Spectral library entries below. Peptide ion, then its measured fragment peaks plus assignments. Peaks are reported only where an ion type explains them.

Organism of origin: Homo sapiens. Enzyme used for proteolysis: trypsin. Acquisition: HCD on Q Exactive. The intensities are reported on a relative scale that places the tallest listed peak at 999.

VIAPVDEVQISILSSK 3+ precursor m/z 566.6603
```text
129.102;704 <y1-18>
130.086;430 <y1-17>
147.113;657 <y1>
185.165;999 <a2>
213.160;656 <b2>
234.145;368 <y2>
284.196;280 <b3>
312.155;551 <internal PVD>
314.208;154 <internal ISI>
321.177;573 <y3>
344.145;135 <internal VDE>
434.261;524 <y4>
441.197;498 <internal PVDE>
540.268;320 <internal PVDEV>
547.345;223 <y5>
634.376;900 <y6>
724.382;300 <b7>
747.460;659 <y7>
858.495;231 <y8-17>
875.521;274 <y8>
1218.649;176 <y11>
```
Match confidence: very strong